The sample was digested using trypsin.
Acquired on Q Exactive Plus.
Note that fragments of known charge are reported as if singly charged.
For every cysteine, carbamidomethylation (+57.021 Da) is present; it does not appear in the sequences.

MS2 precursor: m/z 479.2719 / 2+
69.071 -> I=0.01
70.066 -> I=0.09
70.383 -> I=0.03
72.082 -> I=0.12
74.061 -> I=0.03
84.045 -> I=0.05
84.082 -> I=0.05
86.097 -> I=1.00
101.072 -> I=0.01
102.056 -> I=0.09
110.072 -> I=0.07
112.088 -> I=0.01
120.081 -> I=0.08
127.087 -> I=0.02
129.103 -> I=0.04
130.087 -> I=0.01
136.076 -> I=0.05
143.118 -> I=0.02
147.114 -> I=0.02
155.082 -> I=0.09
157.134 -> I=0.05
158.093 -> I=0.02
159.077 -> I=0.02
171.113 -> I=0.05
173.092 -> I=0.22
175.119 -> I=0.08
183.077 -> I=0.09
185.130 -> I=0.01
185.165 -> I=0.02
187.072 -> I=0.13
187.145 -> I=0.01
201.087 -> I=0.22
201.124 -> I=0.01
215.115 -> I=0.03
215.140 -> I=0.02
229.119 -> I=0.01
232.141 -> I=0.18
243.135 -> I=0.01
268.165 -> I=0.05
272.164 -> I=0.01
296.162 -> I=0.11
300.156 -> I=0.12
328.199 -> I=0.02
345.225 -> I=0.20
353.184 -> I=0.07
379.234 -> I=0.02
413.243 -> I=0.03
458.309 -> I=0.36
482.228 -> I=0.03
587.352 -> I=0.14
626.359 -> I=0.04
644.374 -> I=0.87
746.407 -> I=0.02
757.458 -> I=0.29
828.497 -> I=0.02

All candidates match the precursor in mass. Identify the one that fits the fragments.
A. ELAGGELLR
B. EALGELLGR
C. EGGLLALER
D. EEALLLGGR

B

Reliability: 99%
Fragment ions: 84.045 [imm E-H2O] | 86.097 [imm L/I] | 102.056 [a1] | 112.088 [imm R-NH3] | 143.118 [internal LG-CO] | 157.134 [internal AL-CO] | 158.093 [y1-NH3] | 159.077 [internal GE-CO] | 171.113 [internal LG] | 173.092 [a2] | 175.119 [y1] | 183.077 [b2-H2O] | 185.130 [internal AL] | 187.072 [internal GE] | 201.087 [b2] | 215.115 [y2-NH3] | 215.140 [internal EL-CO] | 232.141 [y2] | 243.135 [internal EL] | 296.162 [b3-H2O] | 300.156 [internal LGE] | 328.199 [y3-NH3] | 345.225 [y3] | 353.184 [b4-H2O] | 379.234 [y7++] | 413.243 [internal LGEL] | 458.309 [y4] | 482.228 [b5-H2O] | 587.352 [y5] | 626.359 [y6-H2O] | 644.374 [y6] | 757.458 [y7] | 828.497 [y8]